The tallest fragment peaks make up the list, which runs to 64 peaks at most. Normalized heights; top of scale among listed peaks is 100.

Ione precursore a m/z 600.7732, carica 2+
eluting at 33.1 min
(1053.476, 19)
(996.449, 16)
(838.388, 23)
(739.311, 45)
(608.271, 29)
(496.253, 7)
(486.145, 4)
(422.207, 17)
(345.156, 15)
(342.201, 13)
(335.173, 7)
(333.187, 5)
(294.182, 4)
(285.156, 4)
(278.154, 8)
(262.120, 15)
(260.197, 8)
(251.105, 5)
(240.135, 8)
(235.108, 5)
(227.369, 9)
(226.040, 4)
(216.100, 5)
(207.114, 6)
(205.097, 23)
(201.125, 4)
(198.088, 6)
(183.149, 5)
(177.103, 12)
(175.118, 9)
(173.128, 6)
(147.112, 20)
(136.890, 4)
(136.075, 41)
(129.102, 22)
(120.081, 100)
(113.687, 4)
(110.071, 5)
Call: FGGTVMGESGMK
Estimated probability: 99%
Mods: none
Calculated mass: 1199.5315 Da
Intensity explained: 72%
Bonds covered: 10 of 11
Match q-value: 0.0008
From protein: Integrin alpha-3 (ITGA3, P26006)
Position in protein: 775-786
Measured neutral mass: 1199.532 Da
Specificity: one end was not made by the enzyme
Order not fixed by the main ion series: G7-E8
Ions assigned: 120.081 (Imm-F); 129.102 (y1-18); 147.112 (y1); 173.128 (internal TV-28); 177.103 (a2); 198.088 (internal GGT-18); 201.125 (internal TV); 205.097 (b2); 216.100 (internal GGT); 262.120 (b3); 278.154 (y2); 335.173 (y3); 345.156 (b4-18); 422.207 (y4); 608.271 (y6); 739.311 (y7); 838.388 (y8); 996.449 (y10); 1053.476 (y11)

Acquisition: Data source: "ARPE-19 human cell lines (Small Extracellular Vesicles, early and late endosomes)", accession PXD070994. Taxonomy: Homo sapiens. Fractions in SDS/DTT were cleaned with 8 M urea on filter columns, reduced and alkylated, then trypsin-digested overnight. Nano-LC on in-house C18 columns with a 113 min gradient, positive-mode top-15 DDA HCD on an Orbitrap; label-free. Enzymatic digestion was performed using trypsin. These spectra were measured on Q Exactive HF.